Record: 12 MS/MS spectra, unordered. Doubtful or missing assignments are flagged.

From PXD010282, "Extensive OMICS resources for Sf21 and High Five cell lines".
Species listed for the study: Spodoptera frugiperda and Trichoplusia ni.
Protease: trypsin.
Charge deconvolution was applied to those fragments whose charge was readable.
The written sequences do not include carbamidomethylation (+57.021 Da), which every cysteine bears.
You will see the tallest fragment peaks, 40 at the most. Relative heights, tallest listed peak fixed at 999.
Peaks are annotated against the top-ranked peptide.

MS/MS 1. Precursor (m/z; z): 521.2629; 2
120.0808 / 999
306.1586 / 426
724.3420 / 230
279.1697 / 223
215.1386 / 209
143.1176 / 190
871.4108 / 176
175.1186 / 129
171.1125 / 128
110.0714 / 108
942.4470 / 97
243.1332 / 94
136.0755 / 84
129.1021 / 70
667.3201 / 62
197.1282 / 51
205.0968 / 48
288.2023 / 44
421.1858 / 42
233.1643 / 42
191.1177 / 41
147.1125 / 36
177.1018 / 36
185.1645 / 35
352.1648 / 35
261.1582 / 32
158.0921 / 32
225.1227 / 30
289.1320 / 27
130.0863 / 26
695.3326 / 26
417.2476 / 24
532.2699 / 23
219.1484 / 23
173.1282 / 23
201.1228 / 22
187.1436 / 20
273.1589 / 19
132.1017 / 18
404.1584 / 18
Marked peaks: 175.12 [y1 +R], 306.16 [y2 +M], 421.19 [y3 +D], 667.32 [y5 +FV], 724.34 [y6 +G], 871.41 [y7 +F], 942.45 [y8 +A], 171.11 [b2 +VA], 158.09 [y1-NH3], 289.13 [y2-NH3], 404.16 [y3-NH3], 143.12 [a2], 177.10 [int FG-CO], 205.10 [int FG], 352.16 [int FGF], 120.08 [imm F]
Best match: VAFGFVDMR, near certain
Mass error: -0.1 ppm | Bond coverage: 7 of 8 | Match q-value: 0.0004

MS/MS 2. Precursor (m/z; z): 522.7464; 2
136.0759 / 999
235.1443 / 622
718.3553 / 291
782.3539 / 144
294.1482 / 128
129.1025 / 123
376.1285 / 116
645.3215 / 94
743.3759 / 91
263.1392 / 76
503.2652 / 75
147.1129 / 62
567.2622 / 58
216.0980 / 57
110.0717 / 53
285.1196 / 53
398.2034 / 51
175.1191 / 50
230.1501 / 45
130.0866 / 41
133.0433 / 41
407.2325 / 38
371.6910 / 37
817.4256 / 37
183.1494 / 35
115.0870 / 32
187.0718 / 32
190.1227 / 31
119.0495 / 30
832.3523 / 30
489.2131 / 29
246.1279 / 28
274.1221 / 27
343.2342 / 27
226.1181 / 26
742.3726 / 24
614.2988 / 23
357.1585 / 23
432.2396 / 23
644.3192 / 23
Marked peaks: 147.11 [y1 +K], 294.15 [y2 +M[Oxidation]], 407.23 [y3 +I], 567.26 [y4 +C], 782.35 [y6 +SQ], 263.14 [b2 +YV], 129.10 [y1-H2O], 130.09 [y1-NH3], 230.15 [y2-CH4SO], 343.23 [y3-CH4SO], 503.27 [y4-CH4SO], 718.36 [y6-CH4SO], 817.43 [y7-CH4SO], 235.14 [a2], 216.10 [int SQ], 246.13 [int CI-CO], 274.12 [int CI], 376.13 [int SQC], 489.21 [int SQCI], 133.04 [imm C(cam)], 136.08 [imm Y]
Best match: YVSQCIM[Oxidation]K, near certain
Mass error: +0.2 ppm | Bond coverage: 5 of 7 | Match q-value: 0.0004

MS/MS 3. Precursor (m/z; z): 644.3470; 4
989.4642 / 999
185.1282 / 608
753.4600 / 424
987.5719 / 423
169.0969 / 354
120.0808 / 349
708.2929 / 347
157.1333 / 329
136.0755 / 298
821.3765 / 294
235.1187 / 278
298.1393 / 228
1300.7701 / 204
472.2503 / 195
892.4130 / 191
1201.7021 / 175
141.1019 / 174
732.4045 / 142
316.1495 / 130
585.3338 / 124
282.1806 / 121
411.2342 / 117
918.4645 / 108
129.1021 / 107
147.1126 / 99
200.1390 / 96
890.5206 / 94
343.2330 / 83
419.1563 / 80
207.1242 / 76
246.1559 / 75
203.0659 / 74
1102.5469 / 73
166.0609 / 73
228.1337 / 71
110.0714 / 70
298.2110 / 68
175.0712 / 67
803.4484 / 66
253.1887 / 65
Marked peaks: 147.11 [y1 +K], 343.23 [y3 +PV], 753.46 [y8], 890.52 [y9 +H], 987.57 [y10 +P], 1201.70 [y12 +TL], 1300.77 [y13 +V], 203.07 [b2 +DS], 316.15 [b3 +L], 129.10 [y1-H2O], 298.14 [b3-H2O], 175.07 [a2], 411.23 [int PAGGK], 110.07 [imm H], 120.08 [imm F]
Best match: DSLLENNNFNIVTLPHPAGGKPVK, very likely
Mass error: -0.5 ppm | Bond coverage: 9 of 23 | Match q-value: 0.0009 | Protein: Ribonuclease H2 subunit B (LOC118262317, A0A9R0DUU5)

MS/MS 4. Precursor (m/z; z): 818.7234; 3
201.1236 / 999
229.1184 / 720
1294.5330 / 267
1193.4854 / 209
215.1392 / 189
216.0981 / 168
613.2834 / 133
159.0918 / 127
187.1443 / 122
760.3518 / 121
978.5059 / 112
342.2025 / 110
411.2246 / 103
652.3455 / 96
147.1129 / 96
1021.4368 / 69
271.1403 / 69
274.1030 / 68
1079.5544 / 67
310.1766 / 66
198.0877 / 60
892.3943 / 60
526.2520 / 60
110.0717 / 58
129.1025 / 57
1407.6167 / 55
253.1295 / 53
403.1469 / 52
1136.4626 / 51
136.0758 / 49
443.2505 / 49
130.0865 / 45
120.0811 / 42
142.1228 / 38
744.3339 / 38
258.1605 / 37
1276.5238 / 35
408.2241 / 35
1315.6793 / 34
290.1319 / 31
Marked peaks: 147.11 [y1 +K], 408.22 [y4 +GGF], 652.35 [y6 +PF], 978.51 [y9 +PQT], 1079.55 [y10 +T], 1315.68 [y12 +HV], 216.10 [b3 +AGS], 129.10 [y1-H2O], 130.09 [y1-NH3], 198.09 [b3-H2O], 110.07 [imm H], 120.08 [imm F], 136.08 [imm Y], 159.09 [imm W]
Best match: AGSMWVNTYEHVTPQTPFGGFK, very likely
Mass error: +0.4 ppm | Bond coverage: 7 of 21 | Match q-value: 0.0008

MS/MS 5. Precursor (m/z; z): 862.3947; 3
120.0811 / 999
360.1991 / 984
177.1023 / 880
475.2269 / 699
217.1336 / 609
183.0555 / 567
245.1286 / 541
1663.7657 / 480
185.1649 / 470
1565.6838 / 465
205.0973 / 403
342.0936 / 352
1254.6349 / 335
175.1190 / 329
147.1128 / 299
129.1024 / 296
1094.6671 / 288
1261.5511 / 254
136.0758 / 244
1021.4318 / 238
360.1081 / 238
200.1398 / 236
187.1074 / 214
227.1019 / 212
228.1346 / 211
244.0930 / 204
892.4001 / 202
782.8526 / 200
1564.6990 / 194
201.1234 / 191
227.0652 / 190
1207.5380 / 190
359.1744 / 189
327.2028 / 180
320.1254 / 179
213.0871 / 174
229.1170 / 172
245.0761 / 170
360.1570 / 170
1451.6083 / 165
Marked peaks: 175.12 [y1 +R], 360.20 [y3 +GQ], 475.23 [y4 +D], 892.40 [y7 +ECK], 1021.43 [y8 +E], 1207.54 [y10 +SV], 1451.61 [y12 +DE], 1564.70 [y13 +L], 782.85 [y13++], 1663.77 [y14 +V], 205.10 [b2 +GF], 320.13 [b3 +D], 177.10 [a2], 187.11 [int SV], 200.14 [int NL-CO], 201.12 [int LD-CO], 213.09 [int DP], 217.13 [int PF-CO], 227.07 [int DE-H2O], 228.13 [int NL], 229.12 [int LD], 245.08 [int DE], 245.13 [int PF], 327.20 [int NLV], 359.17 [int MNL], 360.16 [int FDP], 120.08 [imm F]
Best match: GFDPFMNLVLDESVEECKDGQR, near certain
Mass error: +1.9 ppm | Bond coverage: 11 of 21 | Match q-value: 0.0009 | Protein: Small nuclear ribonucleoprotein G (LOC118280594, A0A2H1X0T2)

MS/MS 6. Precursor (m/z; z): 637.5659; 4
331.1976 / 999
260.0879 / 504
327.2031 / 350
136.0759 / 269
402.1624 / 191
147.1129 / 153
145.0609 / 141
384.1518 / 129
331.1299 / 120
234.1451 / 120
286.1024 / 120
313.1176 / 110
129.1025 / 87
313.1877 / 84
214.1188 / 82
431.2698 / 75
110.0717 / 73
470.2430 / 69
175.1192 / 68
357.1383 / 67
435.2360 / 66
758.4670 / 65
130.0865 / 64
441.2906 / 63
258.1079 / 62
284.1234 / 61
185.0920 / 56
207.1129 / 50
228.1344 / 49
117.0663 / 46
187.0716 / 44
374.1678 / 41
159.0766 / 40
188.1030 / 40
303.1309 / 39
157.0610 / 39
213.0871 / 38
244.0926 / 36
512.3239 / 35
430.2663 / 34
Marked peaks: 175.12 [y1 +R], 470.24 [y4 +TGH], 110.07 [imm H], 136.08 [imm Y]
Best match: LPDAVQAPAVCVHNDEVYVTGHR, toss-up

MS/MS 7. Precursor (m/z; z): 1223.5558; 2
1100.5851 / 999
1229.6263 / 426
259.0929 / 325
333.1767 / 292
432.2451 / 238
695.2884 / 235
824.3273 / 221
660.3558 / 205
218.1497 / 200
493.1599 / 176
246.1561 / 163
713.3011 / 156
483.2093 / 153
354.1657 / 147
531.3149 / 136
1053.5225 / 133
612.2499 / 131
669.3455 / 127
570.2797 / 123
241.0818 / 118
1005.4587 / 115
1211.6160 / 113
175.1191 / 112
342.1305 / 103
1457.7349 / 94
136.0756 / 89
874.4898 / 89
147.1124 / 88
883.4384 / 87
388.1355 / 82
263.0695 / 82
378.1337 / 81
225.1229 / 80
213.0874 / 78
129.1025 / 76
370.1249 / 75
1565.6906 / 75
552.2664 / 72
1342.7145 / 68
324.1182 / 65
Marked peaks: 147.11 [y1 +K], 218.15 [y2 +A], 333.18 [y3 +D], 432.25 [y4 +V], 531.31 [y5 +V], 660.36 [y6 +E], 874.49 [y8 +TI], 1100.59 [y10 +PE], 1229.63 [y11 +E], 1342.71 [y12 +I], 1457.73 [y13 +D], 225.12 [b2 +[Gln->pyro-Glu]-QL], 354.17 [b3 +E], 483.21 [b4 +E], 612.25 [b5 +E], 713.30 [b6 +T], 129.10 [y1-H2O], 1211.62 [y11-H2O], 695.29 [b6-H2O], 824.33 [b7-H2O], 241.08 [int EE-H2O], 259.09 [int EE], 263.07 [int M[Oxidation]D], 370.12 [int EEE-H2O], 378.13 [int TEM[Oxidation]], 388.14 [int EEE], 493.16 [int TEM[Oxidation]D], 570.28 [int PETIE], 669.35 [int PETIEV]
Best match: [Gln->pyro-Glu]-QLEEETEM[Oxidation]DIEPETIEVVDAK, near certain
Mass error: -0.9 ppm | Bond coverage: 16 of 20 | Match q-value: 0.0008 | Protein: Probable ribosome biogenesis protein RLP24 (LOC118273987, A0A2H1V6A1)

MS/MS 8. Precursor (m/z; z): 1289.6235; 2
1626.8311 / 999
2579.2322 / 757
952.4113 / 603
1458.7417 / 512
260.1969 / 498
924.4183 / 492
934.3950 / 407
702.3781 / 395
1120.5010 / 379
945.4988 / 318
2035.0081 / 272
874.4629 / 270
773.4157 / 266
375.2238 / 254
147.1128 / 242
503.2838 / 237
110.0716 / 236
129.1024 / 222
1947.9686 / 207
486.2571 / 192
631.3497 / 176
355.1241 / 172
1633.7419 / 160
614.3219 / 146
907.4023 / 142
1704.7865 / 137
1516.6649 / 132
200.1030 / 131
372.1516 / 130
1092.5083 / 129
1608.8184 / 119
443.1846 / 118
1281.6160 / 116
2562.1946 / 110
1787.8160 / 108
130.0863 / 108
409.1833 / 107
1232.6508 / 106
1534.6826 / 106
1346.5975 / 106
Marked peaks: 503.28 [y5], 631.35 [y6 +Q], 702.38 [y7 +A], 773.42 [y8 +A], 614.32 [y6-NH3], 1787.82 [b17-H2O]
Best match: IDKPISSMPSSESMPMSAAQAIGSR, toss-up

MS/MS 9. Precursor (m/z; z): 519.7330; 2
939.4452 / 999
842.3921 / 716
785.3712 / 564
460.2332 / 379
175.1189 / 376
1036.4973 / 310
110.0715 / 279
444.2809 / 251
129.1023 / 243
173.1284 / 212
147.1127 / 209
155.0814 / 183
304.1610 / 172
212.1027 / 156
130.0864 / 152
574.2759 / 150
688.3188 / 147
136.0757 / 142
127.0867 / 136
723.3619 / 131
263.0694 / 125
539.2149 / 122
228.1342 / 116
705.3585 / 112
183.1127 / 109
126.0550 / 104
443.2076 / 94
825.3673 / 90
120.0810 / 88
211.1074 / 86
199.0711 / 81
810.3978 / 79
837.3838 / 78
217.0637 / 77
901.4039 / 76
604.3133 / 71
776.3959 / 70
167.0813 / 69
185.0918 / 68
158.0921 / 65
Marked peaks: 147.11 [y1 +K], 444.28 [y4 +PSI], 604.31 [y5 +C], 705.36 [y6 +T], 776.40 [y7 +A], 263.07 [b2 +M[Oxidation]D], 129.10 [y1-H2O], 130.09 [y1-NH3], 199.07 [b2-CH4SO]
Best match: M[Oxidation]DATCPSIK, very likely
Mass error: -0.7 ppm | Bond coverage: 5 of 8 | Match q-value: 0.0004

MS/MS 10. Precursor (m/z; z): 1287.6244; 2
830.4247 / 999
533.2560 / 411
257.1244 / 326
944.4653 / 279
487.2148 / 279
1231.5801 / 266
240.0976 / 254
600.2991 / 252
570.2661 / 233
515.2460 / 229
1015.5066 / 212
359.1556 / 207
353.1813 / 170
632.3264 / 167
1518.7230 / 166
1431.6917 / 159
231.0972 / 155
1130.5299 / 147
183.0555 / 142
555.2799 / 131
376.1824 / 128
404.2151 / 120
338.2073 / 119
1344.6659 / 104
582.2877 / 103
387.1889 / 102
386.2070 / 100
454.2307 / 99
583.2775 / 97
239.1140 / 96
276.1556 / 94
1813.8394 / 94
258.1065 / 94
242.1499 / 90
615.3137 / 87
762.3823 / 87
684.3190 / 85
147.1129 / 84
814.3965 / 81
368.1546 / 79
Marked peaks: 147.11 [y1 +K], 276.16 [y2 +E], 404.22 [y3 +Q], 533.26 [y4 +E], 632.33 [y5 +V], 830.42 [y7 +PT], 944.47 [y8 +N], 1015.51 [y9 +A], 1130.53 [y10 +D], 1231.58 [y11 +T], 1344.67 [y12 +L], 1431.69 [y13 +S], 1518.72 [y14 +S], 231.10 [b2 +TE], 359.16 [b3 +Q], 487.21 [b4 +Q], 600.30 [b5 +L], 386.21 [y3-H2O], 387.19 [y3-NH3], 515.25 [y4-H2O], 582.29 [b5-H2O], 583.28 [b5-NH3], 240.10 [int EQ-H2O], 242.15 [int QL], 257.12 [int QQ], 258.11 [int EQ], 555.28 [int PTVEQ], 684.32 [int PTVEQE]
Best match: TEQQLLDDLSSLTDANPTVEQEK, near certain
Mass error: -0.1 ppm | Bond coverage: 17 of 22 | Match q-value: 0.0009 | Protein: E3 ubiquitin-protein ligase UBR7 (LOC118265343, A0A9R0CYQ5)

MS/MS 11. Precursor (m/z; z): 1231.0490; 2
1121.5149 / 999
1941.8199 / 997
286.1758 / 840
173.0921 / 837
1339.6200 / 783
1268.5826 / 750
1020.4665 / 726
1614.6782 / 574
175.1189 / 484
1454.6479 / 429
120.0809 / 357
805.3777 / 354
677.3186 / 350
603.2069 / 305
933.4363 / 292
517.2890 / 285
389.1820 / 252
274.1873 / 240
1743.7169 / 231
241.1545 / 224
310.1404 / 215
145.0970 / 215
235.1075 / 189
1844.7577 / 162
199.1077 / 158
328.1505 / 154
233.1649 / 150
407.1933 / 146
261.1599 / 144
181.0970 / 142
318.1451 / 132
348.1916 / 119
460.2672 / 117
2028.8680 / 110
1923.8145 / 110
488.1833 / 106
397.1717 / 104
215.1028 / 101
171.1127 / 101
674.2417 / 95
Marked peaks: 175.12 [y1 +R], 274.19 [y2 +V], 460.27 [y3 +W], 517.29 [y4 +G], 677.32 [y5 +C], 805.38 [y6 +Q], 933.44 [y7 +Q], 1020.47 [y8 +S], 1121.51 [y9 +T], 1268.58 [y10 +F], 1339.62 [y11 +A], 1454.65 [y12 +D], 1614.68 [y13 +C], 1743.72 [y14 +E], 1844.76 [y15 +T], 1941.82 [y16 +P], 2028.87 [y17 +S], 173.09 [b2 +TA], 286.18 [b3 +I], 1923.81 [y16-H2O], 145.10 [a2], 171.11 [int PT-CO], 181.10 [int PT-H2O], 199.11 [int PT], 233.16 [int IF-CO], 235.11 [int FS], 261.16 [int IF], 310.14 [int PTE-H2O], 328.15 [int PTE], 348.19 [int IFS], 407.19 [int AFTS], 488.18 [int PTEC], 603.21 [int PTECD], 674.24 [int PTECDA], 120.08 [imm F]
Best match: TAIFSPTECDAFTSQQCGWVR, near certain
Mass error: -0.2 ppm | Bond coverage: 19 of 20 | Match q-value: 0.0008

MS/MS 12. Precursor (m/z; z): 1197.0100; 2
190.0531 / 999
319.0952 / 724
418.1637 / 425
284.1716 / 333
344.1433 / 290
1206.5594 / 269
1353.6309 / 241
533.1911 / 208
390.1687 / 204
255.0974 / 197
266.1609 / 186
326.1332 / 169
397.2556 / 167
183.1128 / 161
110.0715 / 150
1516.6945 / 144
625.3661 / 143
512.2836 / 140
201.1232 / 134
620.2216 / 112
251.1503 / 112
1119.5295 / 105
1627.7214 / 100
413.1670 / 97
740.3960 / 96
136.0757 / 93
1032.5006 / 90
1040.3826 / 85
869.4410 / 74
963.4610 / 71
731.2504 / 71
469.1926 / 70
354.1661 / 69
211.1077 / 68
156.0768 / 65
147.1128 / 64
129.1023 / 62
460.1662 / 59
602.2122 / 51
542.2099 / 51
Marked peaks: 147.11 [y1 +K], 284.17 [y2 +H], 397.26 [y3 +I], 512.28 [y4 +D], 625.37 [y5 +L], 740.40 [y6 +D], 869.44 [y7 +E], 1032.50 [y8 +Y], 1119.53 [y9 +S], 1206.56 [y10 +S], 1353.63 [y11 +F], 1516.69 [y12 +Y], 190.05 [b1 +[Acetyl]-M[Oxidation]], 319.10 [b2 +E], 418.16 [b3 +V], 533.19 [b4 +D], 620.22 [b5 +S], 1040.38 [b8 +EQY], 129.10 [y1-H2O], 266.16 [y2-H2O], 1627.72 [y13-NH3], 255.10 [b2-CH4SO], 354.17 [b3-CH4SO], 469.19 [b4-CH4SO], 602.21 [b5-H2O], 731.25 [b6-H2O], 390.17 [a3], 251.15 [int IH], 326.13 [int EVD-H2O], 344.14 [int EVD], 460.17 [int DSEQ], 110.07 [imm H], 136.08 [imm Y]
Best match: [Acetyl]-M[Oxidation]EVDSEQYFSSYEDLDIHK, near certain
Mass error: +0.1 ppm | Bond coverage: 17 of 18 | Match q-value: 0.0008 | Protein: type I protein arginine methyltransferase (LOC118266344, A0A9R0DQ23)